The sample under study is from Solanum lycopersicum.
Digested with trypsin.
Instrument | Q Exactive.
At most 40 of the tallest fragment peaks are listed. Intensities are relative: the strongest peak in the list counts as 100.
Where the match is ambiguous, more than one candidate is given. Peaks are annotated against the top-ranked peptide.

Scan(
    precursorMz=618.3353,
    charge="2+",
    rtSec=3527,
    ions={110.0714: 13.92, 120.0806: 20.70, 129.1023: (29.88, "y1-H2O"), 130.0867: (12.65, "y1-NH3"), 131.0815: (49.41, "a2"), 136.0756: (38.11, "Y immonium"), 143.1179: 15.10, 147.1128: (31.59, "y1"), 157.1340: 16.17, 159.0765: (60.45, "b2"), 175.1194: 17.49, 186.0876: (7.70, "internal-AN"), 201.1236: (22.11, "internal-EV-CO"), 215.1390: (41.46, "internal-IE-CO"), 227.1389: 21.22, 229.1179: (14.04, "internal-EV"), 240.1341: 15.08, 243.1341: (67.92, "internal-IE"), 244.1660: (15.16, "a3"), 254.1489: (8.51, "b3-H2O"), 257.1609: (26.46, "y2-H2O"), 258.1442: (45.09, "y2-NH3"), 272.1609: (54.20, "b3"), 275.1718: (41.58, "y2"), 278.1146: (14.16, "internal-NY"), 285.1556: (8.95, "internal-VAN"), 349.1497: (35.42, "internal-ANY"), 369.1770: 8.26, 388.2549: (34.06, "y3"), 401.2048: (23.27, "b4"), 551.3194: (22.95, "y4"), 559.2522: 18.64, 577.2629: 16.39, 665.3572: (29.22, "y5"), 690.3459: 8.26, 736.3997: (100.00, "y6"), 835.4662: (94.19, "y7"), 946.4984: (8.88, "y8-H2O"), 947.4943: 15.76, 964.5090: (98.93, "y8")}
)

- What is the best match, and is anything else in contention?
  SAIEVANYIQK
P(correct): 99%

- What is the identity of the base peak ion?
  Assignment for m/z 736.3997: y6, i.e. the last 6 residues (ANYIQK), charge 1+.

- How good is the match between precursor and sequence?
  Calculated m/z: 618.3352; error: +0.2 ppm.